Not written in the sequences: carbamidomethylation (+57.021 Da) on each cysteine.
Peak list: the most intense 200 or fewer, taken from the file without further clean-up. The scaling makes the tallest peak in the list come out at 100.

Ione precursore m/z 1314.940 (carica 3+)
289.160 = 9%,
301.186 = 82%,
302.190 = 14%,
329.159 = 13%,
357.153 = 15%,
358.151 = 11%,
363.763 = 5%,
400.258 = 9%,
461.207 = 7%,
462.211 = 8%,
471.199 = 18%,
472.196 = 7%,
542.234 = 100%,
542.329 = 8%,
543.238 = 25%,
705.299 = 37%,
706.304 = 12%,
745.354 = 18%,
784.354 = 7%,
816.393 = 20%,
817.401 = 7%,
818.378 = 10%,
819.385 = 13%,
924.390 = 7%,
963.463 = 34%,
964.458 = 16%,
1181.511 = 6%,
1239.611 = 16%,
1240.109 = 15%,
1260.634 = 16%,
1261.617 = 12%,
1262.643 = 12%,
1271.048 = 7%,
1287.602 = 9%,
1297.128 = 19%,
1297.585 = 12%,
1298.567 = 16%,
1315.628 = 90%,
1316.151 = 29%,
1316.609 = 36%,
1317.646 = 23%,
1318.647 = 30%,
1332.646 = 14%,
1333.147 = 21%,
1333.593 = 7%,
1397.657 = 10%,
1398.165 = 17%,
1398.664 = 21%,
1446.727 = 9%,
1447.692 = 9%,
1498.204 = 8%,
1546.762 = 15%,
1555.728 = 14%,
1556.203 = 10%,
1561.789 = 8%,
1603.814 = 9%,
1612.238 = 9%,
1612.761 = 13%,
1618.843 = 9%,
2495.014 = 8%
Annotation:
  301.186 y3 +PGK
  400.258 y4 +V
  542.329 y6 +AA
  1561.789 y15
  357.153 b3 +(ac)-AGW
  471.199 b4 +N
  542.234 b5 +A
  705.299 b6 +Y
  818.378 b7 +I
  1287.602 y25-H2O^2
  1333.593 b12-H2O
  329.159 a3
  358.151 internal GWN
  302.190 y3+i
  543.238 b5+i
  706.304 b6+i
What it could be:
* (ac)-AGWNAYIDSLM(ox)ADGTCQDAAIVGYKDSPSVWAAVPGK (confidence 90%)
Molecular formula: C174H260N44O57S2
Theoretical neutral mass: 3941.8240 Da
Protein: Profilin (Pfn1, A0A3L7GNI5)
Measured neutral mass: 3941.798 Da
Order taken from the database: A1-W3, D8-V22, G23-W31, P35-K37
Probable second peptide in the scan: EDSTMILQTGQEIMELDTSGFATQGPTVFAGNIGDNR, 3+, precursor 1315.28. Ions: y2 289.160, y4 461.207, y7 745.354, y8 816.393, y9 963.463, y12 1260.634, y13 1317.646, y15 1546.762

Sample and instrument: Sample source (organism): Cricetulus griseus. Conditions of this sample: strain: CHO-K1 (monoclonal antibody producing); material: cells; medium: SFM-II; treatment: 37 °C (no shift). Protein digestion was performed with trypsin. Mass spectrometer: Orbitrap Eclipse. Fragmentation method: HCD.